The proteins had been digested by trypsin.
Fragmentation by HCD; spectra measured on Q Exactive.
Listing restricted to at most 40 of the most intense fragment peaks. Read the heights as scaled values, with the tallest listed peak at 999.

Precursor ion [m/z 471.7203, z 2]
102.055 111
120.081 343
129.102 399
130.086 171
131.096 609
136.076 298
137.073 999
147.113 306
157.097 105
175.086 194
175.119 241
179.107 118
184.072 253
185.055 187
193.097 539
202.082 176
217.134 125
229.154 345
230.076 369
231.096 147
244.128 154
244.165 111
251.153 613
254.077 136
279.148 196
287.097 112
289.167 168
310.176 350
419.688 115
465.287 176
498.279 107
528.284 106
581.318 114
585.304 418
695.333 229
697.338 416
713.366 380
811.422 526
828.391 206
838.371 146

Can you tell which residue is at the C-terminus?
K = lysine.

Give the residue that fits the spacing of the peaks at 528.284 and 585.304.
The match is glycine (G): gap 57.020, residue mass 57.021.

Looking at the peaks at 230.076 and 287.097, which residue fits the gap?
The interval measures 57.021 and matches glycine (G), residue mass 57.021.

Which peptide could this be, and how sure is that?
NDGAGAFYK
Conf.: secure
Runners-up: none in contention

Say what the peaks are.
120.081 (Imm-F), 129.102 (y1-18), 130.086 (y1-17), 136.076 (Imm-Y), 147.113 (y1), 202.082 (a2), 230.076 (b2), 287.097 (b3), 310.176 (y2), 528.284 (y4), 585.304 (y5), 713.366 (y7), 828.391 (y8)

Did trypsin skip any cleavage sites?
Zero missed sites.

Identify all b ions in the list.
b2 and b3.

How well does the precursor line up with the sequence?
The calculated m/z is 471.7194, so the error is +1.9 ppm.